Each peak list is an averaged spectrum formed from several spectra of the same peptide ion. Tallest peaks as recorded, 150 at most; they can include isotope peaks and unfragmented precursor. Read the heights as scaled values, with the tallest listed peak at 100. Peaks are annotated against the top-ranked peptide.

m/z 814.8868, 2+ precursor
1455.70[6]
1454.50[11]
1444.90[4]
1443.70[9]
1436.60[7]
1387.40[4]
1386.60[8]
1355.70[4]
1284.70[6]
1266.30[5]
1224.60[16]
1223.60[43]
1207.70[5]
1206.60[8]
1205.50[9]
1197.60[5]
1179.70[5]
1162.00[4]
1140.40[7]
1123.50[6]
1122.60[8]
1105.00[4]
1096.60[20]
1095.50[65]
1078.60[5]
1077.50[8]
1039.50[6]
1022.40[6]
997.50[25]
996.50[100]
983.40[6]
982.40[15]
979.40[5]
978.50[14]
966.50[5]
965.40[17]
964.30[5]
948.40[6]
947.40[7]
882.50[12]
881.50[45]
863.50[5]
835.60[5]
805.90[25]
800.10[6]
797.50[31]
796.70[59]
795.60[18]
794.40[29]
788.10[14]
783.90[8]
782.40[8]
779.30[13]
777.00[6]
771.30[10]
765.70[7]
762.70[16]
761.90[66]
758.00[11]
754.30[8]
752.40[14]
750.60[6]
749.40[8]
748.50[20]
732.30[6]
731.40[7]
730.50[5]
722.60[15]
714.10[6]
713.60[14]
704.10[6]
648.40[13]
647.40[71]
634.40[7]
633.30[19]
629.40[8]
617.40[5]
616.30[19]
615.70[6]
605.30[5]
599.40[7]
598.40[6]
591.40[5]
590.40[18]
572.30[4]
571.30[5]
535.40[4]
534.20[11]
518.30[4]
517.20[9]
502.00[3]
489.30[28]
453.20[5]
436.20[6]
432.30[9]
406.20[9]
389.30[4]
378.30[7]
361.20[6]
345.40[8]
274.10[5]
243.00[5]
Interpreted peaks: 274.10: y2 | 345.40: y3 | 432.30: y4 | 489.30: y5 | 590.40: y6 | 647.40: y7 | 794.40: y8 | 881.50: y9 | 996.50: y10 | 1095.50: y11 | 1223.60: y12 | 1386.60: y13 | 1443.70: y14 | 722.60: y14^2 | 758.00: y15^2 | 406.20: b4 | 534.20: b5 | 633.30: b6 | 982.40: b9 | 1039.50: b10 | 1197.60: b12 | 1284.70: b13 | 1355.70: b14 | 629.40: y7-H2O | 863.50: y9-H2O | 978.50: y10-H2O | 1077.50: y11-H2O | 713.60: y14-H2O^2 | 517.20: b5-NH3 | 616.30: b6-NH3 | 731.40: b7-NH3 | 965.40: b9-NH3 | 1022.40: b10-NH3 | 1122.60: b11-H2O | 1436.60: b15-H2O | 605.30: a6 | 805.90: parent-H2O^2 | 591.40: y6 M+1 | 617.40: b6-NH3 M+1 | 634.40: b6 M+1 | 648.40: y7 M+1 | 795.60: y8 M+1 | 882.50: y9 M+1 | 966.50: b9-NH3 M+1 | 983.40: b9 M+1 | 997.50: y10 M+1 | 1096.60: y11 M+1 | 1224.60: y12 M+1 | 1387.40: y13 M+1
Match: NAGYQVDSFGTGSAVR (high)
Modifications: none; Calculated monoisotopic mass: 1627.7590 Da; Explained intensity: 62%; From protein: RNA polymerase II subunit A C-terminal domain phosphatase ssu72 (ssu72, O42868); Species: Schizosaccharomyces pombe

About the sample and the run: Sample: Schizosaccharomyces pombe. Fragmented using CID. Fragments were measured at unit resolution, so match them within 0.5 m/z.